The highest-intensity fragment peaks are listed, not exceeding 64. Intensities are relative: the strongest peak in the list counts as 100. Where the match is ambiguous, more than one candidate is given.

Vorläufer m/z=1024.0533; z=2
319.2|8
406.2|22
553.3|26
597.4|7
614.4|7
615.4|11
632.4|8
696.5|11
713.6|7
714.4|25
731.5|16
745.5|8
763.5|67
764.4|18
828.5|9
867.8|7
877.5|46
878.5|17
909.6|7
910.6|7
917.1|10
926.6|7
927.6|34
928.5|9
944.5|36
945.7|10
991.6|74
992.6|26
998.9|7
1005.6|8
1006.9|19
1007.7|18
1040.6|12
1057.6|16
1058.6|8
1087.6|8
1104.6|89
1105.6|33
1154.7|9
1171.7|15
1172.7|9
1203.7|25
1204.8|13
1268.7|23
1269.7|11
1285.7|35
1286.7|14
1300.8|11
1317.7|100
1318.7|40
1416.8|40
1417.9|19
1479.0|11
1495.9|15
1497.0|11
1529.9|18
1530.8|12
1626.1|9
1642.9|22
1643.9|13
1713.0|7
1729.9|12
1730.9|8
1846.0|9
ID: TNVGFLVNVLNNPIFSNGK (0.99)
Elemental formula: C93H147N25O27
Explained intensity: 34%
Precursor neutral mass: 2046.092 Da
Residues whose order the peaks leave open: T1-L6, N8-V9, P13-I14, N17-K19
Explained peaks:
319.2|8 "none"
406.2|22 "none"
553.3|26 "none"
597.4|7 "none"
614.4|7 "b6-H2O"
615.4|11 "b6-NH3"
632.4|8 "b6"
696.5|11 "none"
713.6|7 "b7-H2O"
714.4|25 "b7-NH3"
731.5|16 "b7"
745.5|8 "y7-NH3"
763.5|67 "none"
764.4|18 "none"
828.5|9 "b8-NH3"
867.8|7 "none"
877.5|46 "none"
878.5|17 "none"
909.6|7 "none"
910.6|7 "none"
917.1|10 "none"
926.6|7 "b9-H2O"
927.6|34 "b9-NH3"
928.5|9 "b9-NH3 isotope"
944.5|36 "b9"
945.7|10 "b9 isotope"
991.6|74 "none"
992.6|26 "none"
998.9|7 "none"
1005.6|8 "none"
1006.9|19 "none"
1007.7|18 "none"
1040.6|12 "b10-NH3"
1057.6|16 "b10"
1058.6|8 "b10 isotope"
1087.6|8 "none"
1104.6|89 "none"
1105.6|33 "none"
1154.7|9 "b11-NH3"
1171.7|15 "b11"
1172.7|9 "b11 isotope"
1203.7|25 "none"
1204.8|13 "none"
1268.7|23 "b12-NH3"
1269.7|11 "b12-NH3 isotope"
1285.7|35 "b12"
1286.7|14 "b12 isotope"
1300.8|11 "none"
1317.7|100 "none"
1318.7|40 "none"
1416.8|40 "none"
1417.9|19 "none"
1479.0|11 "none"
1495.9|15 "b14"
1497.0|11 "b14 isotope"
1529.9|18 "none"
1530.8|12 "none"
1626.1|9 "none"
1642.9|22 "b15"
1643.9|13 "b15 isotope"
1713.0|7 "b16-NH3"
1729.9|12 "b16"
1730.9|8 "b16 isotope"
1846.0|9 "none"

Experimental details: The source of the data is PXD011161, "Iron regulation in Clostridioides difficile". The sample originates from Clostridioides difficile 050-P50-2011. Conditions of this sample: material: cells (cytoplasmic proteome); genotype: wild type; treatment: low iron; dose: 0.2 µM iron; time: exponential growth phase; medium: Clostridium difficile minimal medium (CDMM). The protein sample was treated with trypsin for digestion. Acquisition: CID on LTQ Orbitrap Elite. Low-resolution MS/MS; allow 0.5 m/z on fragment masses.